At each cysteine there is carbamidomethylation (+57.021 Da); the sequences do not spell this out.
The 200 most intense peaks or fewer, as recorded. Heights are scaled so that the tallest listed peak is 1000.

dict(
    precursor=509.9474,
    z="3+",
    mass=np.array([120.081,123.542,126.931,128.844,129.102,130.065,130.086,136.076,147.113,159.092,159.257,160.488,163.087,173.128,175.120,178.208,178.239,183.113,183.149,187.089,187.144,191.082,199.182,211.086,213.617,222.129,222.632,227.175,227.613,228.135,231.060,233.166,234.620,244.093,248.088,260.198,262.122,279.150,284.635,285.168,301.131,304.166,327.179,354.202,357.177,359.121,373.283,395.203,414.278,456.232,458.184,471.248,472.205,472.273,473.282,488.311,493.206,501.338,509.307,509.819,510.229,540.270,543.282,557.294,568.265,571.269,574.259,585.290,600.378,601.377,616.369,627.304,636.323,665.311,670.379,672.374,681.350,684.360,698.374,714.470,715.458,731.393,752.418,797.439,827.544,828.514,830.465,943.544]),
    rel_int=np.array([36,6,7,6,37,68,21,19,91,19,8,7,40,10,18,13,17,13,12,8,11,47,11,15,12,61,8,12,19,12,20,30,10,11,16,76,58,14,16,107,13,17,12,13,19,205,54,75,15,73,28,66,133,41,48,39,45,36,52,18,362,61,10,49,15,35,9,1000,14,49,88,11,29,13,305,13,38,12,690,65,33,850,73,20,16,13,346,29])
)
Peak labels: 147.11 = y1+ +K | 260.20 = y2+ +L | 373.28 = y3+ +L | 187.14 = y3++ | 501.34 = y4+ +Q | 616.37 = y5+ +D | 731.39 = y6+ +D | 830.47 = y7+ +V | 943.54 = y8+ +L | 472.27 = y8++ | 285.17 = b2+ +RQ | 471.25 = b3+ +W | 585.29 = b4+ +N | 698.37 = b5+ +L | 797.44 = b6+ +V | 129.10 = y1-H2O+ | 130.09 = y1-NH3+ | 227.61 = b3-NH3++ | 568.27 = b4-NH3+ | 284.64 = b4-NH3++ | 681.35 = b5-NH3+ | 557.29 = a4+ | 670.38 = a5+ | 199.18 = int. LL-CO | 227.18 = int. LL | 228.14 = int. NL | 231.06 = int. DD | 244.09 = int. DQ | 301.13 = int. WN | 357.18 = int. DQL | 359.12 = int. DDQ | 472.21 = int. DDQL | 159.09 = imm. W
Leading candidate: RQWNLVDDQLLK
Certainty: 99%
Next best: none
Mods: none
Molecular formula: C68H110N20O20
Monoisotopic mass: 1526.8205 Da
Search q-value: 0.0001
Observed mass: 1526.820 Da
Stretches of unproven order: R1-Q2

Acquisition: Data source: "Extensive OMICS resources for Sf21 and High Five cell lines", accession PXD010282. The study covers Spodoptera frugiperda and Trichoplusia ni. Conditions of this sample: strain: High Five; material: cells; extract: tryptic peptides, high pH reversed-phase prefractionated; method: MaxQuant Andromeda peak list, HCD FTMS. Proteins were digested with trypsin. Note that fragments of known charge are reported as if singly charged.